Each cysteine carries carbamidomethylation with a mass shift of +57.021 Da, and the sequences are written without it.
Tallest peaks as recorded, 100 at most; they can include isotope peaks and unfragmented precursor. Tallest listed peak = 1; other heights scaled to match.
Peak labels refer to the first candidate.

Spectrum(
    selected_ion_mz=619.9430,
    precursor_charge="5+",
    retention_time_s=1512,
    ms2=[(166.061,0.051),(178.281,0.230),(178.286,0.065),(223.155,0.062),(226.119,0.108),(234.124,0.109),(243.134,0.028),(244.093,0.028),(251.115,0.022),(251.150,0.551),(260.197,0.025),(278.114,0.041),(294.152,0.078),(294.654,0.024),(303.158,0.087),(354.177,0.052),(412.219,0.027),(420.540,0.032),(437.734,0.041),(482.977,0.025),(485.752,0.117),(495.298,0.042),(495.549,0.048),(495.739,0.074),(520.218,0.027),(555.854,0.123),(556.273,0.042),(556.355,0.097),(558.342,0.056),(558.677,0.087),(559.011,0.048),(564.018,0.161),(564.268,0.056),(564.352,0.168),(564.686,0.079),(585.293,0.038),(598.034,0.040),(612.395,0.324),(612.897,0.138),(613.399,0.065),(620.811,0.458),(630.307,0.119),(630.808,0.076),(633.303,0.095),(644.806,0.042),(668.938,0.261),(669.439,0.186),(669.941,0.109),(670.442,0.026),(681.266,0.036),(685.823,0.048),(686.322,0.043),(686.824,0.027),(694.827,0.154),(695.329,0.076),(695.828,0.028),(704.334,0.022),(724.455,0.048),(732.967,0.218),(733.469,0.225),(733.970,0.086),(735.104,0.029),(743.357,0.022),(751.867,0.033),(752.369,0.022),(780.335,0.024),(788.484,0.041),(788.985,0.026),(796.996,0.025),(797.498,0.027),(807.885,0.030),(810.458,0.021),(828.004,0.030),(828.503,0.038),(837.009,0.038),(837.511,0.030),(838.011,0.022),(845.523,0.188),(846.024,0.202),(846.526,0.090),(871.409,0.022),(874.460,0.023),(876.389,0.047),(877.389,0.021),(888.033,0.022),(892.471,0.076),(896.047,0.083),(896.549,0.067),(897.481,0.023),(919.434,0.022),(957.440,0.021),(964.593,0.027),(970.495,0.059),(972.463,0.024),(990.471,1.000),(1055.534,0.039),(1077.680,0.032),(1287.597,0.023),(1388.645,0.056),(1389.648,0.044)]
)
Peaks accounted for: 260.197 (y2), 354.177 (PQQ internal), 520.218 (b4), 555.854 (y10^2), 556.355 (y10^2 iso1), 564.018 (y15^3), 564.352 (y15^3 iso1), 564.686 (y15^3 iso2), 612.395 (y11^2), 612.897 (y11^2 iso1), 613.399 (y11^2 iso2), 633.303 (b5), 668.938 (y12^2), 669.439 (y12^2 iso1), 669.941 (y12^2 iso2), 670.442 (y12^2 iso3), 694.827 (b12-18^2), 695.329 (b12-18^2 iso1), 695.828 (b12-18^2 iso2), 724.455 (y13-17^2), 732.967 (y13^2), 733.469 (y13^2 iso1), 733.970 (y13^2 iso2), 743.357 (b6-18), 788.484 (y14-17^2), 788.985 (y14-17^2 iso1), 796.996 (y14^2), 797.498 (y14^2 iso1), 837.009 (y15-17^2), 837.511 (y15-17^2 iso1), 838.011 (y15-17^2 iso2), 845.523 (y15^2), 846.024 (y15^2 iso1), 846.526 (y15^2 iso2), 871.409 (b15-18^2), 876.389 (b7), 877.389 (b7 iso1), 896.047 (y16^2), 896.549 (y16^2 iso1), 1287.597 (b11-18), 1388.645 (b12-18), 1389.648 (b12-18 iso1)
Proposed sequence: ERM(ox)SIQDTNTITPQQLINIRPVIASIK
Probability: 0.99
Formula: C133H231N39O43S
Precursor error: -0.7 ppm
Explained intensity: 45%
Cleavages seen: 11 of 26
Stretches of unproven order: E1-S4, Q6-D7, T8-I11, N18-S25, I26-K27

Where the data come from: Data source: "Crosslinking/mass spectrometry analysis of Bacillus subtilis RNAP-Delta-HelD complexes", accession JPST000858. Sample conditions: organism: Bacillus subtilis; material: purified RNA polymerase complex; genotype: RNAP from helD and rpoE (delta) deletion strain; treatment: none (RNAP alone); extract: SEC-enriched crosslinked peptides; fraction: SEC fraction 5. enzyme=trypsin. The data come from Orbitrap Fusion Lumos.